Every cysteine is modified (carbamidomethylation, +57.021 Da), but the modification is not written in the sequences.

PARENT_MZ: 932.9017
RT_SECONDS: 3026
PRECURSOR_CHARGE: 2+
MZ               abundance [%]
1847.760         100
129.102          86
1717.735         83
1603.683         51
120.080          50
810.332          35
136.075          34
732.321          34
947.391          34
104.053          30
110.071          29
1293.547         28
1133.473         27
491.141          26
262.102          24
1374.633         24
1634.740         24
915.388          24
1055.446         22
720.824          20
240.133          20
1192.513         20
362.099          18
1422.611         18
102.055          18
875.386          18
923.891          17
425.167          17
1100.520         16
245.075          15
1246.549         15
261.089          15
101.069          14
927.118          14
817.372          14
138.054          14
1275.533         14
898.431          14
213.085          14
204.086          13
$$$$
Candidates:
* DDMEKIWHHTFYNE - confident, 99%
Modified residues: none
Chemical formula: C84H113N21O26S
Theoretical neutral mass: 1863.7886 Da
Matched intensity: 69%
Cleavages seen: 13 of 13
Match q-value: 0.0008
Order not fixed by the main ion series: none
Peak identities:
  262.10 y2
  425.17 y3
  810.33 y6
  947.39 y7
  1133.47 y8
  1246.55 y9
  1374.63 y10
  1634.74 y12
  875.39 y13^2
  362.10 b3
  491.14 b4
  732.32 b6
  1055.45 b8
  1192.51 b9
  1293.55 b10
  720.82 b11^2
  1603.68 b12
  1717.74 b13
  245.08 y2-17
  1275.53 b10-18
  1422.61 b11-18
  923.89 parent-18^2
  261.09 int(ME)
  102.06 immonium E
  104.05 immonium M
  110.07 immonium H
  120.08 immonium F
  136.08 immonium Y

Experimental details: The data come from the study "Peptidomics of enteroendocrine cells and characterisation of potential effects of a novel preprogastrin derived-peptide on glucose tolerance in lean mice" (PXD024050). Sample species: Mus musculus. The peptides under study were measured in the absence of a protease digestion step. Acquisition was done on Q Exactive.